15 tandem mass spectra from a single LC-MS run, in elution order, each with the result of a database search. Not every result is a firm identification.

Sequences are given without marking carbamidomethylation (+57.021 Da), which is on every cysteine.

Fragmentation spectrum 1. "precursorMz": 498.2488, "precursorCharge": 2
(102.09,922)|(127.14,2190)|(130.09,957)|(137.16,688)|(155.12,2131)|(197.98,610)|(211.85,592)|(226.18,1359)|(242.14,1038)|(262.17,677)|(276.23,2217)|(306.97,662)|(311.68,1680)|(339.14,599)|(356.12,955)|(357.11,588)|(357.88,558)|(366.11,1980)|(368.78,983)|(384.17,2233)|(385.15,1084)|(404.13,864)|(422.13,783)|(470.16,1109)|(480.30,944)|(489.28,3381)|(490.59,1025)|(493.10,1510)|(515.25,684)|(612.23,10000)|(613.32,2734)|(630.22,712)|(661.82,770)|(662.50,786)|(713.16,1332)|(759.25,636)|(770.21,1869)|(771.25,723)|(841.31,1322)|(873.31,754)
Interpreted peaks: {"y6": 612.23, "p-H2O++": 489.28, "y6 isotope": 613.32, "b5": 384.17, "a2": 127.14, "b2": 155.12, "b5-H2O": 366.11, "y8": 770.21, "b3": 226.18, "y7": 713.16, "y9": 841.31, "y10++": 470.16, "a5": 356.12, "y8 isotope": 771.25, "b2-H2O": 137.16, "y5": 515.25, "a3": 197.98}
Shortlist:
#1 GPAGTPGPEGR (very strong)
Matched intensity: 62% | Bonds covered: 6 of 10 | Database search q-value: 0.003

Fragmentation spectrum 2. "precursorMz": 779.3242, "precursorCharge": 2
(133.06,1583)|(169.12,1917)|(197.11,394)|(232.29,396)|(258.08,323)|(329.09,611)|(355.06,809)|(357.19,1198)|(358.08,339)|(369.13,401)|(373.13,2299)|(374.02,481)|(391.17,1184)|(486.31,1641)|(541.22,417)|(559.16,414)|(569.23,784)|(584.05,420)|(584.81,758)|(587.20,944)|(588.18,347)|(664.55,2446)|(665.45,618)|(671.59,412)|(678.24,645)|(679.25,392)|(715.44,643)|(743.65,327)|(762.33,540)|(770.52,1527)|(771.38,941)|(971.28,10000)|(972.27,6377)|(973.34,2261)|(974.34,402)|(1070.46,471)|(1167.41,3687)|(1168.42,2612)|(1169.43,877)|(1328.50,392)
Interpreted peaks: {"y8": 971.28, "y8 isotope": 972.27, "y10": 1167.41, "y10 isotope": 1168.42, "y11++": 664.55, "b3-H2O": 373.13, "y8++": 486.31, "p-H2O++": 770.52, "b3": 391.17, "b5": 587.20, "b5-H2O": 569.23, "b3-H2O isotope": 374.02, "y9": 1070.46, "a5": 559.16, "y3": 369.13, "y2": 232.29, "b5 isotope": 588.18}
Shortlist:
#1 ETCPVPCSEEHGR (very strong)
Matched intensity: 68% | Bonds covered: 6 of 12 | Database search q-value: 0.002

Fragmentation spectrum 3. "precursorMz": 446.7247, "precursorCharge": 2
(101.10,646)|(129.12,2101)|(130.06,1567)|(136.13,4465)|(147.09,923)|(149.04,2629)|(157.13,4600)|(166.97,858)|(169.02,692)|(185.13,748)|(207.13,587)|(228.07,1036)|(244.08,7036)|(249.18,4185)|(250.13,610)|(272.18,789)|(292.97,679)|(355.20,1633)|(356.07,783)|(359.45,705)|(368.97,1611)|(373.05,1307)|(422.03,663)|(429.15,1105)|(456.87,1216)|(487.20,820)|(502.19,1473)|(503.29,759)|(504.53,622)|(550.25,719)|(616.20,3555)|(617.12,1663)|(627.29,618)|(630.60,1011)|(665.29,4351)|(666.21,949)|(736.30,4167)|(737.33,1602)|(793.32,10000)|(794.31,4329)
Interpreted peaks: {"y7": 793.32, "y2": 244.08, "b2": 157.13, "immonium Y": 136.13, "y5": 665.29, "y7 isotope": 794.31, "y6": 736.30, "a2 or y1-H2O": 129.12, "y3-H2O": 355.20, "y6++": 368.97, "y6 isotope": 737.33, "y4": 502.19, "y3 or b4-H2O": 373.05, "b3": 228.07, "y5 isotope": 666.21, "y1": 147.09}
Shortlist:
#1 VGAYEEPK (very strong)
Matched intensity: 65% | Bonds covered: 6 of 7 | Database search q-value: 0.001

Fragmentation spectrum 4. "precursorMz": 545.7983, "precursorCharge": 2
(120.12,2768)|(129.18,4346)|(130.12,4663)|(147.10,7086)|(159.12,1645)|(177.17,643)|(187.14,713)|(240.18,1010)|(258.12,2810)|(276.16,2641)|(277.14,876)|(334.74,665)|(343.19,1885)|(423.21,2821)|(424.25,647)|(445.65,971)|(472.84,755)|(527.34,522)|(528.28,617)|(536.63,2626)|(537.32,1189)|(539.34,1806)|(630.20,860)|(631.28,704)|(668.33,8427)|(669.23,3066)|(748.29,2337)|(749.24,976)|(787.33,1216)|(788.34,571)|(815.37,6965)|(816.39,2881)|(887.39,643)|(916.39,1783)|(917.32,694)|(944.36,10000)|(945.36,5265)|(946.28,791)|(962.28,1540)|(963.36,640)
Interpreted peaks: {"b8": 944.36, "b6": 668.33, "y1": 147.10, "b7": 815.37, "b8 isotope": 945.36, "y1-NH3": 130.12, "y1-H2O": 129.18, "b6 isotope": 669.23, "b7 isotope": 816.39, "y3": 423.21, "y2-H2O": 258.12, "immonium F": 120.12, "y2": 276.16, "p-H2O++": 536.63, "y6": 748.29, "b3": 343.19, "b5": 539.34, "a2": 159.12, "y6 isotope": 749.24, "b8++": 472.84, "b2": 187.14, "b6++": 334.74, "y3 isotope": 424.25, "y7-NH3": 887.39}
Shortlist:
#1 SVRPVEFEK (very strong)
Matched intensity: 84% | Bonds covered: 6 of 8 | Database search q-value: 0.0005

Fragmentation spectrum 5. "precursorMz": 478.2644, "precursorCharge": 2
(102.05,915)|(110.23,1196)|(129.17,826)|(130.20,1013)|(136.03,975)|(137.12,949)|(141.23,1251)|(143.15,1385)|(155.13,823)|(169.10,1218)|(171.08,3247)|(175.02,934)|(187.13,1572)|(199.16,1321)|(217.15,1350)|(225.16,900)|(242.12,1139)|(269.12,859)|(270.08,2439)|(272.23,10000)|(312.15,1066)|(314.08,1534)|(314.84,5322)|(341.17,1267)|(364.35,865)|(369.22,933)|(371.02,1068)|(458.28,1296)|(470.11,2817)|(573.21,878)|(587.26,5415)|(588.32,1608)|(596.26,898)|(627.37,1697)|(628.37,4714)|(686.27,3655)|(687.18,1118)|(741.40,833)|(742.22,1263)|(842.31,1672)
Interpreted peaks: {"y2": 272.23, "y5": 587.26, "y6": 686.27, "b2": 171.08, "b3": 270.08, "y8": 842.31, "y5 isotope": 588.32, "a2": 143.15, "a4": 341.17, "a3": 242.12, "y6 isotope": 687.18, "y1": 175.02, "b4": 369.22}
Shortlist:
#1 LGVVAEDPR (very strong)
Matched intensity: 47% | Bonds covered: 6 of 8 | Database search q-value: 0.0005

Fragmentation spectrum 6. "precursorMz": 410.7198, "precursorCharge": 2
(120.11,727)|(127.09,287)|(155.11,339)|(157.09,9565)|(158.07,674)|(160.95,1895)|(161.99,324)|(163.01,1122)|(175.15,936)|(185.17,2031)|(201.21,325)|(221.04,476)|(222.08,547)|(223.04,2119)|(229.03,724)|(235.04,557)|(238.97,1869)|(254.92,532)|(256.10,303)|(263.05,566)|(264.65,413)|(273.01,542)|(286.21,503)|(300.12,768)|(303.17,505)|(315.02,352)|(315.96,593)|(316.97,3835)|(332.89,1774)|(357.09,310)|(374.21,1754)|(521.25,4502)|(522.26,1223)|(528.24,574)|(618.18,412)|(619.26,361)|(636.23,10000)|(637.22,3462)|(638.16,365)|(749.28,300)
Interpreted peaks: {"y5": 636.23, "a2 or y1-H2O": 157.09, "y4": 521.25, "y5 isotope": 637.22, "b2": 185.17, "y3": 374.21, "y4 isotope": 522.26, "y1": 175.15, "b3": 300.12, "y2": 303.17, "y2-NH3": 286.21, "y6": 749.28}
Shortlist:
#1 ALDM[Oxidation]AKR (very strong)
Matched intensity: 61% | Bonds covered: 6 of 6 | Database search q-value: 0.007

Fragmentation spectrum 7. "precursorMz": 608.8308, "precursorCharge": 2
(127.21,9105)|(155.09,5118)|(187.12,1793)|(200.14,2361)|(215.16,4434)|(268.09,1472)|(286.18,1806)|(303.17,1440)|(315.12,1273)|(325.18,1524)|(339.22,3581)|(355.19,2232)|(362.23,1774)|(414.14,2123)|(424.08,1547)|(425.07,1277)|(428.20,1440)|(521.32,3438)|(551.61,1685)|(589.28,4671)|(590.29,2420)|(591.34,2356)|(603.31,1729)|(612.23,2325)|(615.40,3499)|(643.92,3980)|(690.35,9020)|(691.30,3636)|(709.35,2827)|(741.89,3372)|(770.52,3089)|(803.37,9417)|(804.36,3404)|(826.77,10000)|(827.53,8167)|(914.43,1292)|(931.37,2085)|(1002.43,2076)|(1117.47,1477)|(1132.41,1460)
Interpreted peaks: {"y8": 803.37, "y7": 690.35, "y6": 589.28, "b2": 215.16, "y7 isotope": 691.30, "y8 isotope": 804.36, "y6 isotope": 590.29, "b4": 414.14, "y9": 931.37, "y10": 1002.43, "b3": 286.18, "a2": 187.12, "y3": 362.23, "y11": 1117.47, "b3-H2O": 268.09, "y9-NH3 or a10": 914.43}
Shortlist:
#1 VDAQLTGGISQK (very strong)
Matched intensity: 40% | Bonds covered: 7 of 11 | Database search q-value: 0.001

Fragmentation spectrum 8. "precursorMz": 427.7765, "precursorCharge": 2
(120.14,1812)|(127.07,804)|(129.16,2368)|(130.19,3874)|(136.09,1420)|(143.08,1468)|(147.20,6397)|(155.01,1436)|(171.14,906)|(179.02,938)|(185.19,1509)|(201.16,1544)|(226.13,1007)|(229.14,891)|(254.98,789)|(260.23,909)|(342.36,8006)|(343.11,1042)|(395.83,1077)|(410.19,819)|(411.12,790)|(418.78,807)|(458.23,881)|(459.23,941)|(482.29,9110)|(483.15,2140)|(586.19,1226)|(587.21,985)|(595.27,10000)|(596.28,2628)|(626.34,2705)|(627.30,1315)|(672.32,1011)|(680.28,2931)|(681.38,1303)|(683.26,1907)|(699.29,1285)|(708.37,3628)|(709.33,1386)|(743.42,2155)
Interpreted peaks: {"b5": 595.27, "b4": 482.29, "y1": 147.20, "b6": 708.37, "b5 isotope": 596.28, "a1 or y1-H2O": 129.16, "b4 isotope": 483.15, "b6 isotope": 709.33, "y2": 260.23, "p-H2O++": 418.78}
Shortlist:
#1 RLPDLIK (weak)

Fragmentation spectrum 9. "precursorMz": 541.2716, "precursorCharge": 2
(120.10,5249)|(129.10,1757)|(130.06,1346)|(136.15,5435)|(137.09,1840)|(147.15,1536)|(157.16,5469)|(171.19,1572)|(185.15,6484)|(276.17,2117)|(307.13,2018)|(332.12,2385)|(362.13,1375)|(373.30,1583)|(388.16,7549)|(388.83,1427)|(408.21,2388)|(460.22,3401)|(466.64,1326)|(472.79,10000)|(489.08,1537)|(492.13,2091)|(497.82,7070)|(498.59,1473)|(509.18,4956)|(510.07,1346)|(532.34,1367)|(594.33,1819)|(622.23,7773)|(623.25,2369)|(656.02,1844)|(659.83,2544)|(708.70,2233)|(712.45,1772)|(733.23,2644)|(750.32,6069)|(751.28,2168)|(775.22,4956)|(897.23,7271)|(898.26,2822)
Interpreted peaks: {"y5": 622.23, "y7": 897.23, "y8++": 497.82, "b2": 185.15, "y6": 750.32, "a2": 157.16, "immonium F": 120.10, "y4": 509.18, "b7": 775.22, "b4": 460.22, "y7 isotope": 898.26, "y6-NH3": 733.23, "y3": 408.21, "b3": 332.12, "y5 isotope": 623.25, "y6 isotope": 751.28, "y4-NH3": 492.13, "y2": 307.13, "y1-H2O": 129.10, "y1": 147.15, "p-H2O++": 532.34, "y4 isotope": 510.07}
Shortlist:
#1 SPFQITTCK (very strong)
Matched intensity: 63% | Bonds covered: 8 of 8 | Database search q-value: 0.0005

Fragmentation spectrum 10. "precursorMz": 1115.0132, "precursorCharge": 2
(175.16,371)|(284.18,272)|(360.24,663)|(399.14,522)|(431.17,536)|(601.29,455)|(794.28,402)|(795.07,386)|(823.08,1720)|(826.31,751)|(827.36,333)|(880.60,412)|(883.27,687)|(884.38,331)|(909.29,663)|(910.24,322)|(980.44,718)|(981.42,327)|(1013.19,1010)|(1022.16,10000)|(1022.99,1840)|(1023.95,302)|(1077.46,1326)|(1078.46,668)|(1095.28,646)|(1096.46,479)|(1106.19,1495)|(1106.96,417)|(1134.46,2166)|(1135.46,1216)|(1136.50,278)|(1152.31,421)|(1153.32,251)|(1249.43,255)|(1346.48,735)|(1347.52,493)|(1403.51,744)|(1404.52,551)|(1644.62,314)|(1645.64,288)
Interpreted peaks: {"y22++": 1022.16, "y12": 1134.46, "y18++": 823.08, "p-H2O++": 1106.19, "y11": 1077.46, "y12 isotope": 1135.46, "y22-H2O++": 1013.19, "y11 isotope": 1078.46, "y3": 360.24, "b12": 1095.28, "y4": 431.17, "b12 isotope": 1096.46, "y6": 601.29, "b13": 1152.31, "y19++": 880.60, "y17++": 794.28, "y1": 175.16, "y18": 1644.62, "y18 isotope": 1645.64, "b3": 284.18, "b13 isotope": 1153.32}
Shortlist:
#1 GEPGEDGPSGPDGPPGPQGLAGQR (very strong)
Matched intensity: 70% | Bonds covered: 11 of 23 | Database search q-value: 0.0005

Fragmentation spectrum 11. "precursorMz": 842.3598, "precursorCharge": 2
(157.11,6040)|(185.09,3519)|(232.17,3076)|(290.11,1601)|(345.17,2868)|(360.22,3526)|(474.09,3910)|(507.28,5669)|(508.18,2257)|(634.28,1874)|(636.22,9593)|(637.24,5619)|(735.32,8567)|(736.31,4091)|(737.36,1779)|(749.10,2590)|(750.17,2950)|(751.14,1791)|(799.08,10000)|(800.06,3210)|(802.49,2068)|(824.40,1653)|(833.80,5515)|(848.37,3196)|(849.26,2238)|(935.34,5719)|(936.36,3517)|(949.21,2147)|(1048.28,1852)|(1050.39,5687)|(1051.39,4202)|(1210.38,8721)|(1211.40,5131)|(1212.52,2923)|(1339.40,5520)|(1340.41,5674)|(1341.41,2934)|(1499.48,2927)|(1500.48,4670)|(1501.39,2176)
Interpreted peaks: {"y13++": 799.08, "y5": 636.22, "y10": 1210.38, "y6": 735.32, "a2": 157.11, "y8": 935.34, "y9": 1050.39, "y11 isotope": 1340.41, "y4": 507.28, "y11": 1339.40, "y10 isotope": 1211.40, "y9 isotope": 1051.39, "y6 isotope": 736.31, "b4": 474.09, "y3": 360.22, "b2": 185.09, "y8 isotope": 936.36, "y7": 848.37, "y2": 232.17, "y12++": 750.17, "y12": 1499.48, "b3": 345.17, "b6": 749.10, "y4 isotope": 508.18, "y7 isotope": 849.26, "b8": 949.21, "b5": 634.28, "b9": 1048.28}
Shortlist:
#1 SPCECDSLVEFQGR (very strong)
Matched intensity: 78% | Bonds covered: 12 of 13 | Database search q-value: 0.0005

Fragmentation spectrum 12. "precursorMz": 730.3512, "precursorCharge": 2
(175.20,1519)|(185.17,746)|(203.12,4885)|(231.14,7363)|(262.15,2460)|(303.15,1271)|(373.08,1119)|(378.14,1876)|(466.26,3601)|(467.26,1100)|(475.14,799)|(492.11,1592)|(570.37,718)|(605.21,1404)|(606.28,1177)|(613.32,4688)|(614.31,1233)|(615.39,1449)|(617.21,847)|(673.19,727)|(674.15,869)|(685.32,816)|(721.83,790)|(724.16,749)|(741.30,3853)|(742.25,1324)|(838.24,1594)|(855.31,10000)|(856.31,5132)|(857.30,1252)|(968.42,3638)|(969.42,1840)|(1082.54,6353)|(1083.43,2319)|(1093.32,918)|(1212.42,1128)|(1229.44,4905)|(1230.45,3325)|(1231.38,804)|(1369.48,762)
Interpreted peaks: {"y6": 855.31, "b2": 231.14, "y8": 1082.54, "y6 isotope": 856.31, "y9": 1229.44, "a2": 203.12, "y4": 613.32, "y5": 741.30, "y7": 968.42, "y3": 466.26, "y9 isotope": 1230.45, "y8 isotope": 1083.43, "b3": 378.14, "y7 isotope": 969.42, "y6-NH3": 838.24, "b4": 492.11, "y1": 175.20, "y9++": 615.39, "b5": 605.21, "y5 isotope": 742.25, "y2": 303.15, "y4 isotope": 614.31, "y9-NH3": 1212.42, "y3 isotope": 467.26, "b4-NH3": 475.14, "y5-NH3": 724.16}
Shortlist:
#1 TEFNLNQFYQR (very strong)
Matched intensity: 85% | Bonds covered: 9 of 10 | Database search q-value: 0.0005

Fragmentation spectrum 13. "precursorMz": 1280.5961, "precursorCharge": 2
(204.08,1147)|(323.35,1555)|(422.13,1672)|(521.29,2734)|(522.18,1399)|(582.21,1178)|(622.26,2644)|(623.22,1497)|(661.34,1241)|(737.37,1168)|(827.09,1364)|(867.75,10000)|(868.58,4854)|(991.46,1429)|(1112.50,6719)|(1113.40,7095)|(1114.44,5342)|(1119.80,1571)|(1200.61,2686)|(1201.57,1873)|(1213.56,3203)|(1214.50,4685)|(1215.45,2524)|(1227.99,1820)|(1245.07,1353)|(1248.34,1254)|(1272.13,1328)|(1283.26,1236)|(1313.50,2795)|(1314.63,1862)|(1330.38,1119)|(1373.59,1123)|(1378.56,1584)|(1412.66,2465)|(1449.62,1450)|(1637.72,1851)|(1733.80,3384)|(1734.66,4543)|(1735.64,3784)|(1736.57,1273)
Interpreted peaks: {"y16++": 867.75, "y10": 1112.50, "y16": 1733.80, "y11": 1213.56, "y22-H2O++": 1227.99, "b7": 827.09, "b11": 1248.34, "y6": 661.34, "b12-NH3": 1330.38}
Shortlist:
#1 SDEFGCMPPQVVTPPQESIQASR (weak)

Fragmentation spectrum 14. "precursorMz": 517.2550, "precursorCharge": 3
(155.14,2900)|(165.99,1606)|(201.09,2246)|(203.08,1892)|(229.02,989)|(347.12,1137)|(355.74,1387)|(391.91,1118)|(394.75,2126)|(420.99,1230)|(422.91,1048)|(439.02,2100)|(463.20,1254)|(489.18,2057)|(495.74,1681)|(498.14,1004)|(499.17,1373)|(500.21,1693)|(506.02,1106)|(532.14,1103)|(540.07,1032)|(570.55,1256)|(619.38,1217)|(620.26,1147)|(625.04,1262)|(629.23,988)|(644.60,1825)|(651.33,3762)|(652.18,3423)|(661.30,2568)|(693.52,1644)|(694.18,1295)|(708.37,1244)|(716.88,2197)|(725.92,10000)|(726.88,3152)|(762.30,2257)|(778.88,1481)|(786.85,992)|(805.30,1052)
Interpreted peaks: {"y13++": 725.92, "y8": 762.30, "b6++": 394.75, "y5": 489.18, "b13-H2O++": 693.52, "y3 or a3": 347.12, "b2-H2O": 229.02}
Shortlist:
#1 VM[Oxidation]QEHFAAMAASLK (moderate)
#2 VMQEHFAAM[Oxidation]AASLK (very weak)

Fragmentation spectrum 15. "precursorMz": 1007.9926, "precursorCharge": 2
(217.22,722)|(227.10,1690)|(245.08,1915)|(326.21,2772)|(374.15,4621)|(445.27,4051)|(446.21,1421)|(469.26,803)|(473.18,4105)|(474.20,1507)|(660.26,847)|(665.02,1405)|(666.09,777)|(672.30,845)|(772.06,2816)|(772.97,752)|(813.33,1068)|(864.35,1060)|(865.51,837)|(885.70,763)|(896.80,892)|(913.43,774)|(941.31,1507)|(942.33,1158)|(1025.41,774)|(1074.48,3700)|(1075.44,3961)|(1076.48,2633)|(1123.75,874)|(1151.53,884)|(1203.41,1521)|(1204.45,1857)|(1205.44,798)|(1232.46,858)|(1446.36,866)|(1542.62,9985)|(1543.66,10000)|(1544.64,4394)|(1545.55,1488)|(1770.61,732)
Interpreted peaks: {"y13 isotope": 1543.66, "y13": 1542.62, "b3": 374.15, "b4": 473.18, "a4": 445.27, "y9": 1074.48, "y13++": 772.06, "b2": 245.08, "b2-H2O": 227.10, "y10": 1203.41, "b4 isotope": 474.20, "b8": 941.31, "b8 isotope": 942.33, "y7": 864.35, "b10": 1151.53, "a8": 913.43, "y15++": 885.70, "y15": 1770.61, "a2": 217.22}
Shortlist:
#1 FPEVPELEPLGPMCPFR (strong)
Matched intensity: 63% | Bonds covered: 6 of 16 | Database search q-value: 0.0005

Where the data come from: The origin of the sample is Sus scrofa domesticus. Sample details: material: articular cartilage explant; medium: SILAC DMEM with 10% dialyzed FBS, heavy arginine and lysine. enzyme=trypsin. MS instrument: Orbitrap Fusion Lumos | fragmentation: HCD. Fragments were measured at unit resolution, so match them within 0.5 m/z.